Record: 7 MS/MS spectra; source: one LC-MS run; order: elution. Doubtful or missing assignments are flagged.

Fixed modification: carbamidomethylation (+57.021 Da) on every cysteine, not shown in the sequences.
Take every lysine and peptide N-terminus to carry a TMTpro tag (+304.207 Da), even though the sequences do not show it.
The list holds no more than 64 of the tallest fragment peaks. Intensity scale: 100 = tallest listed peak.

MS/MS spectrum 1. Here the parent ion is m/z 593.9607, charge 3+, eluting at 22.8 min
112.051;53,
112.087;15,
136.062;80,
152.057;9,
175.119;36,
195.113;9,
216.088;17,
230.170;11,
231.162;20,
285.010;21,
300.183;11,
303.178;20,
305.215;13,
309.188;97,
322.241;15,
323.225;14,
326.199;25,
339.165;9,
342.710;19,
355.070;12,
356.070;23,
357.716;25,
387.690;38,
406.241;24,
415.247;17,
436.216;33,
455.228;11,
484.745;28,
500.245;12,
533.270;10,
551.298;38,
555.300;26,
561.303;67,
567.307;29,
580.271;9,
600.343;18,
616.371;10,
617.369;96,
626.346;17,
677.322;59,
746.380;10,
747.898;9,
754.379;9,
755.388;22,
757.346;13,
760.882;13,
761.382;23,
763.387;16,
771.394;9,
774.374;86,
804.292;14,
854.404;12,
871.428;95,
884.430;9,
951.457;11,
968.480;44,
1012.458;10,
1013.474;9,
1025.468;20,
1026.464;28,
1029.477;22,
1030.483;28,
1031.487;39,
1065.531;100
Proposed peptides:
1) RSS[Phospho]PPPPPSGSSSR [0.90]
2) RS[Phospho]SPPPPPSGSSSR [0.05]
Elemental formula: C65[13C]7H120N21[15N]2O27P; Calculated monoisotopic mass: 1778.8637 Da; Precursor mass error: -1.9 ppm; Source protein: Zinc finger protein 318 (ZNF318, Q5VUA4); Protein's organism: Homo sapiens
Ions assigned, assuming the first:
112.051;53 <none>,
112.087;15 <immonium R-17>,
136.062;80 <none>,
152.057;9 <none>,
175.119;36 <y1>,
195.113;9 <PP internal>,
216.088;17 <none>,
230.170;11 <none>,
231.162;20 <b1(2+)>,
285.010;21 <none>,
300.183;11 <none>,
303.178;20 <none>,
305.215;13 <whole tag>,
309.188;97 <b3-98(2+)>,
322.241;15 <none>,
323.225;14 <none>,
326.199;25 <none>,
339.165;9 <y7(2+)>,
342.710;19 <none>,
355.070;12 <none>,
356.070;23 <none>,
357.716;25 <b4-98(2+)>,
387.690;38 <y8(2+)>,
406.241;24 <b5-98(2+)>,
415.247;17 <none>,
436.216;33 <y4>,
455.228;11 <b5(2+)>,
484.745;28 <y10(2+)>,
500.245;12 <none>,
533.270;10 <y11(2+)>,
551.298;38 <none>,
555.300;26 <none>,
561.303;67 <precursor-98(3+)>,
567.307;29 <none>,
580.271;9 <y6>,
600.343;18 <none>,
616.371;10 <none>,
617.369;96 <b3-98>,
626.346;17 <none>,
677.322;59 <y7>,
746.380;10 <none>,
747.898;9 <none>,
754.379;9 <none>,
755.388;22 <none>,
757.346;13 <y8-17>,
760.882;13 <none>,
761.382;23 <none>,
763.387;16 <none>,
771.394;9 <none>,
774.374;86 <y8>,
804.292;14 <none>,
854.404;12 <y9-17>,
871.428;95 <y9>,
884.430;9 <none>,
951.457;11 <y10-17>,
968.480;44 <y10>,
1012.458;10 <none>,
1013.474;9 <none>,
1025.468;20 <none>,
1026.464;28 <none>,
1029.477;22 <none>,
1030.483;28 <none>,
1031.487;39 <none>,
1065.531;100 <y11>

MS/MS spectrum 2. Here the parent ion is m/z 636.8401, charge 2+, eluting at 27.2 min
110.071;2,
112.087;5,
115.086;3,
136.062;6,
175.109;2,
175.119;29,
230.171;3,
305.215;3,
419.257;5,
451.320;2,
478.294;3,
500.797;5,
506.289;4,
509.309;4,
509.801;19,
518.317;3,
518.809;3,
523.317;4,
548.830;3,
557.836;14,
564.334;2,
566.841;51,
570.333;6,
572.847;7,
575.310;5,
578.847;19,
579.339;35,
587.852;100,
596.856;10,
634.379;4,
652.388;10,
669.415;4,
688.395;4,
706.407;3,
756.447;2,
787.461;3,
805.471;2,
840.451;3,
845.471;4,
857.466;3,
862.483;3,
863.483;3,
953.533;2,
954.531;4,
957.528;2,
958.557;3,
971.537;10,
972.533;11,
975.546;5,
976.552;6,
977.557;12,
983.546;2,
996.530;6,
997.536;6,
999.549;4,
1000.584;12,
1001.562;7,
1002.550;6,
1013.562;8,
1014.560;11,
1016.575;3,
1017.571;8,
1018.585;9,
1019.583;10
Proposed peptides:
1) NSS[Phospho]IVGRR [0.98]
Elemental formula: C43[13C]7H91N16[15N]2O18P; Calculated monoisotopic mass: 1271.6672 Da; Precursor mass error: -1.2 ppm; Source protein: Dedicator of cytokinesis protein 7 (DOCK7, Q96N67); Protein's organism: Homo sapiens
Ions assigned:
110.071;2 <none>,
112.087;5 <immonium R-17>,
115.086;3 <none>,
136.062;6 <none>,
175.109;2 <none>,
175.119;29 <y1>,
230.171;3 <none>,
305.215;3 <whole tag>,
419.257;5 <b1>,
451.320;2 <none>,
478.294;3 <a2>,
500.797;5 <b7-98(2+)>,
506.289;4 <b2>,
509.309;4 <none>,
509.801;19 <none>,
518.317;3 <none>,
518.809;3 <none>,
523.317;4 <none>,
548.830;3 <none>,
557.836;14 <none>,
564.334;2 <none>,
566.841;51 <none>,
570.333;6 <none>,
572.847;7 <none>,
575.310;5 <b3-98>,
578.847;19 <none>,
579.339;35 <none>,
587.852;100 <precursor-98(2+)>,
596.856;10 <none>,
634.379;4 <none>,
652.388;10 <none>,
669.415;4 <y6-98>,
688.395;4 <b4-98>,
706.407;3 <none>,
756.447;2 <y7-98>,
787.461;3 <b5-98>,
805.471;2 <none>,
840.451;3 <none>,
845.471;4 <none>,
857.466;3 <none>,
862.483;3 <none>,
863.483;3 <none>,
953.533;2 <none>,
954.531;4 <none>,
957.528;2 <none>,
958.557;3 <none>,
971.537;10 <none>,
972.533;11 <none>,
975.546;5 <none>,
976.552;6 <none>,
977.557;12 <none>,
983.546;2 <none>,
996.530;6 <none>,
997.536;6 <none>,
999.549;4 <none>,
1000.584;12 <b7-98>,
1001.562;7 <none>,
1002.550;6 <none>,
1013.562;8 <none>,
1014.560;11 <none>,
1016.575;3 <none>,
1017.571;8 <none>,
1018.585;9 <none>,
1019.583;10 <none>

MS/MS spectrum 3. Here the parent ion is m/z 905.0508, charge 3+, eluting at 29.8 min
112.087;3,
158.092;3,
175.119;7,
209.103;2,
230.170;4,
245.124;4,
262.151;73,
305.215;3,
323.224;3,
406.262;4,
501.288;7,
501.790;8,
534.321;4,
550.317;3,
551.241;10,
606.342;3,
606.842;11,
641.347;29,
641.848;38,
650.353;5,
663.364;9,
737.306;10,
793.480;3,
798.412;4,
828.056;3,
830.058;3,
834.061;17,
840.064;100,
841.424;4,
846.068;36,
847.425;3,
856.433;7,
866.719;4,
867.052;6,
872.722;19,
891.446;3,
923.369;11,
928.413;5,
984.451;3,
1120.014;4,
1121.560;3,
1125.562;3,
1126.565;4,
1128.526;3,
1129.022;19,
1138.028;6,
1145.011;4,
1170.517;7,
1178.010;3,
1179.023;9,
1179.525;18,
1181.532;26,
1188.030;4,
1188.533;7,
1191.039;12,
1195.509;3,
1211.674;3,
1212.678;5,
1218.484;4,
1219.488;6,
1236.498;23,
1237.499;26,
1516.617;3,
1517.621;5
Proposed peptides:
1) TQEIS[Phospho]RPNS[Phospho]PSEGEGESSDSR [0.90]
2) TQEIS[Phospho]RPNSPS[Phospho]EGEGESSDSR [0.05]
Elemental formula: C95[13C]7H168N30[15N]2O50P2; Calculated monoisotopic mass: 2712.1238 Da; Precursor mass error: +2.5 ppm; Source protein: Arginine-glutamic acid dipeptide repeats protein (RERE, Q9P2R6); Protein's organism: Homo sapiens
Ions assigned, assuming the first:
112.087;3 <immonium R-17>,
158.092;3 <y1-17>,
175.119;7 <y1>,
209.103;2 <none>,
230.170;4 <none>,
245.124;4 <y2-17>,
262.151;73 <y2>,
305.215;3 <whole tag>,
323.224;3 <none>,
406.262;4 <b1>,
501.288;7 <b6-98(2+)>,
501.790;8 <b6-98(2+) 13C>,
534.321;4 <b2>,
550.317;3 <none>,
551.241;10 <y5>,
606.342;3 <none>,
606.842;11 <b8-98(2+)>,
641.347;29 <none>,
641.848;38 <none>,
650.353;5 <none>,
663.364;9 <b3>,
737.306;10 <y7>,
793.480;3 <none>,
798.412;4 <none>,
828.056;3 <none>,
830.058;3 <none>,
834.061;17 <none>,
840.064;100 <none>,
841.424;4 <none>,
846.068;36 <none>,
847.425;3 <none>,
856.433;7 <none>,
866.719;4 <none>,
867.052;6 <none>,
872.722;19 <none>,
891.446;3 <none>,
923.369;11 <y9>,
928.413;5 <none>,
984.451;3 <none>,
1120.014;4 <none>,
1121.560;3 <none>,
1125.562;3 <none>,
1126.565;4 <none>,
1128.526;3 <none>,
1129.022;19 <none>,
1138.028;6 <none>,
1145.011;4 <none>,
1170.517;7 <none>,
1178.010;3 <none>,
1179.023;9 <none>,
1179.525;18 <none>,
1181.532;26 <none>,
1188.030;4 <none>,
1188.533;7 <none>,
1191.039;12 <none>,
1195.509;3 <none>,
1211.674;3 <none>,
1212.678;5 <none>,
1218.484;4 <y12-18>,
1219.488;6 <y12-18 13C>,
1236.498;23 <y12>,
1237.499;26 <y12 13C>,
1516.617;3 <y15-98>,
1517.621;5 <y15-98 13C>

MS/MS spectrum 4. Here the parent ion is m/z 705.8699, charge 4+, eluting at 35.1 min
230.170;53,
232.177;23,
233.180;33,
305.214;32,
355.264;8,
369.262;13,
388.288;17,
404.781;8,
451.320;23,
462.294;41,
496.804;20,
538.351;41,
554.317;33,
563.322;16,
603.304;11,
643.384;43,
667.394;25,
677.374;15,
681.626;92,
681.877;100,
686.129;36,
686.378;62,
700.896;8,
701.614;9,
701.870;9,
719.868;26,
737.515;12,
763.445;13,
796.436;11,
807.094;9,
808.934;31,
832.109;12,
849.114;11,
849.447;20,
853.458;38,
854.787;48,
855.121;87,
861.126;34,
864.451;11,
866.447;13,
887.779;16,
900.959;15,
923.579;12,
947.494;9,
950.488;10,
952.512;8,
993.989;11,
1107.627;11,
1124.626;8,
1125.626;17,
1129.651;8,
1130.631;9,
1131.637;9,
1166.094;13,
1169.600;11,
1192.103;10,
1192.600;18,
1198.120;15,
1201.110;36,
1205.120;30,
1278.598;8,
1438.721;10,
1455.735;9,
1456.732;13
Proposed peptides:
1) WKSDY[Phospho]PM[Oxidation]TDGQLRSK [0.50]
2) WKSDYPM[Oxidation]T[Phospho]DGQLRSK [0.35]
Ions assigned, assuming the first:
230.170;53 <none>,
232.177;23 <none>,
233.180;33 <none>,
305.214;32 <none>,
355.264;8 <none>,
369.262;13 <none>,
388.288;17 <none>,
404.781;8 <none>,
451.320;23 <none>,
462.294;41 <b2(2+)>,
496.804;20 <y6(2+)>,
538.351;41 <none>,
554.317;33 <y7(2+)>,
563.322;16 <b4(2+)>,
603.304;11 <none>,
643.384;43 <none>,
667.394;25 <none>,
677.374;15 <none>,
681.626;92 <none>,
681.877;100 <none>,
686.129;36 <none>,
686.378;62 <none>,
700.896;8 <none>,
701.614;9 <none>,
701.870;9 <none>,
719.868;26 <none>,
737.515;12 <none>,
763.445;13 <none>,
796.436;11 <none>,
807.094;9 <none>,
808.934;31 <none>,
832.109;12 <none>,
849.114;11 <none>,
849.447;20 <none>,
853.458;38 <none>,
854.787;48 <none>,
855.121;87 <none>,
861.126;34 <none>,
864.451;11 <none>,
866.447;13 <none>,
887.779;16 <none>,
900.959;15 <none>,
923.579;12 <b2>,
947.494;9 <none>,
950.488;10 <none>,
952.512;8 <none>,
993.989;11 <none>,
1107.627;11 <y7>,
1124.626;8 <none>,
1125.626;17 <none>,
1129.651;8 <none>,
1130.631;9 <none>,
1131.637;9 <none>,
1166.094;13 <none>,
1169.600;11 <none>,
1192.103;10 <none>,
1192.600;18 <none>,
1198.120;15 <none>,
1201.110;36 <none>,
1205.120;30 <none>,
1278.598;8 <none>,
1438.721;10 <none>,
1455.735;9 <none>,
1456.732;13 <none>

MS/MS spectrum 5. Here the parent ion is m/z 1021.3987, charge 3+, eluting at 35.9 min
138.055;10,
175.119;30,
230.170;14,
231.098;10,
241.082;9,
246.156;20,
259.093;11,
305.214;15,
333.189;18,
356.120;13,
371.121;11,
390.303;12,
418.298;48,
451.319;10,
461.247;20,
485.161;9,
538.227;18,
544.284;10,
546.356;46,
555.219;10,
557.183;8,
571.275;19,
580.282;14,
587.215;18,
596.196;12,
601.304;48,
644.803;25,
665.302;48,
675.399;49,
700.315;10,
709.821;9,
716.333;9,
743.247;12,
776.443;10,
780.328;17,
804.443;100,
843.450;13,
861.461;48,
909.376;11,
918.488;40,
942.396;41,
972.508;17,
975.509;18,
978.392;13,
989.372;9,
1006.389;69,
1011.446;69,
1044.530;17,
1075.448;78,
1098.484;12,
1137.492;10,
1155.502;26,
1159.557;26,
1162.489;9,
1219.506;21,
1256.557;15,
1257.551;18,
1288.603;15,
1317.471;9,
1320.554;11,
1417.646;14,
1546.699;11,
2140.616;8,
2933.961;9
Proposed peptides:
1) LQEEGGGS[Phospho]DEEETGSPS[Phospho]EDGM[Oxidation]QSAR [0.99]
Elemental formula: C107[13C]7H183N31[15N]2O59P2S; Calculated monoisotopic mass: 3061.1705 Da; Precursor mass error: +1.2 ppm; Source protein: Periodic tryptophan protein 1 homolog (PWP1, Q13610); Protein's organism: Homo sapiens
Ions assigned:
138.055;10 <none>,
175.119;30 <y1>,
230.170;14 <none>,
231.098;10 <ET internal>,
241.082;9 <EE-18 internal>,
246.156;20 <y2>,
259.093;11 <EE internal>,
305.214;15 <whole tag>,
333.189;18 <y3>,
356.120;13 <none>,
371.121;11 <none>,
390.303;12 <a1>,
418.298;48 <b1>,
451.319;10 <none>,
461.247;20 <y4>,
485.161;9 <none>,
538.227;18 <y10-98(2+)>,
544.284;10 <y5-64>,
546.356;46 <b2>,
555.219;10 <y10-64(2+)>,
557.183;8 <none>,
571.275;19 <none>,
580.282;14 <none>,
587.215;18 <y10(2+)>,
596.196;12 <none>,
601.304;48 <y6-64>,
644.803;25 <none>,
665.302;48 <y6>,
675.399;49 <b3>,
700.315;10 <none>,
709.821;9 <none>,
716.333;9 <y7-64>,
743.247;12 <none>,
776.443;10 <a4>,
780.328;17 <y7>,
804.443;100 <b4>,
843.450;13 <b5-18>,
861.461;48 <b5>,
909.376;11 <y8>,
918.488;40 <b6>,
942.396;41 <none>,
972.508;17 <none>,
975.509;18 <b7>,
978.392;13 <y9-98>,
989.372;9 <none>,
1006.389;69 <none>,
1011.446;69 <none>,
1044.530;17 <b8-98>,
1075.448;78 <y10-98>,
1098.484;12 <none>,
1137.492;10 <none>,
1155.502;26 <none>,
1159.557;26 <b9-98>,
1162.489;9 <y11-98>,
1219.506;21 <y12-98>,
1256.557;15 <none>,
1257.551;18 <none>,
1288.603;15 <b10-98>,
1317.471;9 <y12>,
1320.554;11 <y13-98>,
1417.646;14 <b11-98>,
1546.699;11 <b12-98>,
2140.616;8 <none>,
2933.961;9 <none>

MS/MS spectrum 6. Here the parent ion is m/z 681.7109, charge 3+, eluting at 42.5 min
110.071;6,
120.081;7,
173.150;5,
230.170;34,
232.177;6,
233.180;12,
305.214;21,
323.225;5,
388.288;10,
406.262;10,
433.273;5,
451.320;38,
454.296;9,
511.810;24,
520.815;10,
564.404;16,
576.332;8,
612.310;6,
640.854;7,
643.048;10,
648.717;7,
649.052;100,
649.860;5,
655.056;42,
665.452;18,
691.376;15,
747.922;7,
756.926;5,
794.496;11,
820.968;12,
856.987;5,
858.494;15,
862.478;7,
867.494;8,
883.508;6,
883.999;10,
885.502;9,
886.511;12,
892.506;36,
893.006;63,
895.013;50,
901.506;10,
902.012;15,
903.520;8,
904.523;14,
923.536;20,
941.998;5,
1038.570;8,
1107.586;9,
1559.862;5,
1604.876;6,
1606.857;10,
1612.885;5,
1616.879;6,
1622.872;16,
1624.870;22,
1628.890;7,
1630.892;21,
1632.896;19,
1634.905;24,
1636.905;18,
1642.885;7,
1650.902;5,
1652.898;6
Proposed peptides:
1) TKS[Phospho]DEETLK [0.98]
Elemental formula: C67[13C]21H151N14[15N]6O31P; Calculated monoisotopic mass: 2042.1118 Da; Precursor mass error: -0.5 ppm; Source protein: Replication factor C subunit 1 (RFC1, P35251); Protein's organism: Homo sapiens
Ions assigned:
110.071;6 <none>,
120.081;7 <none>,
173.150;5 <none>,
230.170;34 <none>,
232.177;6 <none>,
233.180;12 <none>,
305.214;21 <whole tag>,
323.225;5 <none>,
388.288;10 <none>,
406.262;10 <b1>,
433.273;5 <none>,
451.320;38 <y1>,
454.296;9 <b3-98(2+)>,
511.810;24 <b4-98(2+)>,
520.815;10 <none>,
564.404;16 <y2>,
576.332;8 <b5-98(2+)>,
612.310;6 <none>,
640.854;7 <b6-98(2+)>,
643.048;10 <none>,
648.717;7 <none>,
649.052;100 <precursor-98(3+)>,
649.860;5 <none>,
655.056;42 <none>,
665.452;18 <y3>,
691.376;15 <b7-98(2+)>,
747.922;7 <b8-98(2+)>,
756.926;5 <none>,
794.496;11 <y4>,
820.968;12 <none>,
856.987;5 <none>,
858.494;15 <none>,
862.478;7 <none>,
867.494;8 <none>,
883.508;6 <none>,
883.999;10 <none>,
885.502;9 <none>,
886.511;12 <none>,
892.506;36 <none>,
893.006;63 <none>,
895.013;50 <none>,
901.506;10 <none>,
902.012;15 <none>,
903.520;8 <none>,
904.523;14 <none>,
923.536;20 <y5>,
941.998;5 <none>,
1038.570;8 <y6>,
1107.586;9 <y7-98>,
1559.862;5 <none>,
1604.876;6 <none>,
1606.857;10 <none>,
1612.885;5 <none>,
1616.879;6 <none>,
1622.872;16 <none>,
1624.870;22 <none>,
1628.890;7 <none>,
1630.892;21 <none>,
1632.896;19 <none>,
1634.905;24 <none>,
1636.905;18 <none>,
1642.885;7 <none>,
1650.902;5 <none>,
1652.898;6 <none>

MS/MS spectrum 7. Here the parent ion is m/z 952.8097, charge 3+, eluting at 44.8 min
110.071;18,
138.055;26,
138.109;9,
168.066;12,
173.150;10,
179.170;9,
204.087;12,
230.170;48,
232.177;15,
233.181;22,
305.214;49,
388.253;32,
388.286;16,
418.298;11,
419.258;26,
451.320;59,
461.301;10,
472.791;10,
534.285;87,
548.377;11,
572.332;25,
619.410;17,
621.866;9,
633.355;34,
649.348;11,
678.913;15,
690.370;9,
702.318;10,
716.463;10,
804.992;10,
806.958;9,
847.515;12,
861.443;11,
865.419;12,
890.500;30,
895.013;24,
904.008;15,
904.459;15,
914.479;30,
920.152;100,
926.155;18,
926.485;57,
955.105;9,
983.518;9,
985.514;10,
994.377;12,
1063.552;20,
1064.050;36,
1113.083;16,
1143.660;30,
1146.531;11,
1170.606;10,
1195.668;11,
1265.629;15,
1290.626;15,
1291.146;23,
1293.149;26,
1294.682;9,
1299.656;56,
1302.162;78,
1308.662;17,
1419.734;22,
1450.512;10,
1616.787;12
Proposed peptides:
1) NDVGGGGS[Phospho]ESQELVPRPGGNNK [0.60]
2) NDVGGGGSES[Phospho]QELVPRPGGNNK [0.35]
Source protein: Smad nuclear-interacting protein 1 (SNIP1, Q8TAD8); Protein's organism: Homo sapiens
Ions assigned, assuming the first:
110.071;18 <none>,
138.055;26 <none>,
138.109;9 <none>,
168.066;12 <none>,
173.150;10 <none>,
179.170;9 <none>,
204.087;12 <none>,
230.170;48 <none>,
232.177;15 <none>,
233.181;22 <none>,
305.214;49 <whole tag>,
388.253;32 <none>,
388.286;16 <none>,
418.298;11 <none>,
419.258;26 <b1>,
451.320;59 <y1>,
461.301;10 <none>,
472.791;10 <none>,
534.285;87 <b2>,
548.377;11 <none>,
572.332;25 <y8(2+)>,
619.410;17 <none>,
621.866;9 <y9(2+)>,
633.355;34 <b3>,
649.348;11 <none>,
678.913;15 <none>,
690.370;9 <b4>,
702.318;10 <none>,
716.463;10 <none>,
804.992;10 <none>,
806.958;9 <y12(2+)>,
847.515;12 <none>,
861.443;11 <b7>,
865.419;12 <none>,
890.500;30 <y6>,
895.013;24 <none>,
904.008;15 <none>,
904.459;15 <none>,
914.479;30 <none>,
920.152;100 <precursor-98(3+)>,
926.155;18 <none>,
926.485;57 <none>,
955.105;9 <none>,
983.518;9 <none>,
985.514;10 <none>,
994.377;12 <none>,
1063.552;20 <y19-98(2+)>,
1064.050;36 <y19-98(2+) 13C>,
1113.083;16 <y20-98(2+)>,
1143.660;30 <y8>,
1146.531;11 <b20(2+)>,
1170.606;10 <y21-98(2+)>,
1195.668;11 <none>,
1265.629;15 <none>,
1290.626;15 <none>,
1291.146;23 <none>,
1293.149;26 <none>,
1294.682;9 <none>,
1299.656;56 <none>,
1302.162;78 <none>,
1308.662;17 <none>,
1419.734;22 <none>,
1450.512;10 <none>,
1616.787;12 <none>

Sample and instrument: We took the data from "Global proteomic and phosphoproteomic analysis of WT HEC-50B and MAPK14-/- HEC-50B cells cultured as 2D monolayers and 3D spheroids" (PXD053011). The analysed material came from Homo sapiens. Experimental condition: strain: HEC-50B; material: cells; time: 12 days culture; extract: phosphopeptides (Fe-NTA enrichment); mixed conditions: wild type and MAPK14 knockout, 2D monolayer and 3D spheroid; fraction: 1. Cleaved with trypsin. The peptide ions were fragmented by HCD; the mass spectrometer was Orbitrap Exploris 480.